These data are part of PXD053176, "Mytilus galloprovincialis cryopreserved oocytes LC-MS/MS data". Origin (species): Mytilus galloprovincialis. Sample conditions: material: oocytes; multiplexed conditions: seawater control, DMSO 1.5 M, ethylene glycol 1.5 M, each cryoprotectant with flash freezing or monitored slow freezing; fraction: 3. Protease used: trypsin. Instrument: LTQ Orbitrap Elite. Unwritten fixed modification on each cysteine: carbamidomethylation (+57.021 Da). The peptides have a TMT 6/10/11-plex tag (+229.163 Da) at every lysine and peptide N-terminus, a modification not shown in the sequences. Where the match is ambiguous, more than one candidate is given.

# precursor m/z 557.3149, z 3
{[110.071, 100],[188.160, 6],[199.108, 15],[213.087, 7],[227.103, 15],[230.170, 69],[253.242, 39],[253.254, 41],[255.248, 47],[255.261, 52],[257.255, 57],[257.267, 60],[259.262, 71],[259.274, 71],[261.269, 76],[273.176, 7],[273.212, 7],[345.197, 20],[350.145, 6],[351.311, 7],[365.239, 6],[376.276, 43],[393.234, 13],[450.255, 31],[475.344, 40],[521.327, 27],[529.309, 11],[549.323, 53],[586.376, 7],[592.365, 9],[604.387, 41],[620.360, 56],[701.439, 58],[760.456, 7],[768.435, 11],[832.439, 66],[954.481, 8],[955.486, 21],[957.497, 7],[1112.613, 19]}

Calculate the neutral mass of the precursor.
1668.923 Da = 3 × (m/z − 1.00728).

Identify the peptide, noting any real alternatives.
YGVAPDHPEVK, high

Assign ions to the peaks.
110.071 = immonium H | 230.170 = cleaved tag | 832.439 = b6 | 701.439 = y4 | 620.360 = b4 | 549.323 = b3 | 376.276 = y1 | 604.387 = y3 | 475.344 = y2 | 450.255 = b2 | 521.327 = a3 | 199.108 = PE-CO internal | 227.103 = PE internal | 393.234 = b1 | 592.365 = a4 | 213.087 = PD internal | 586.376 = y3-H2O | 365.239 = a1 | 350.145 = PDH internal

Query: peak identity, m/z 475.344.
m/z 475.344 is y2: the last 2 residues (VK), charge 1+.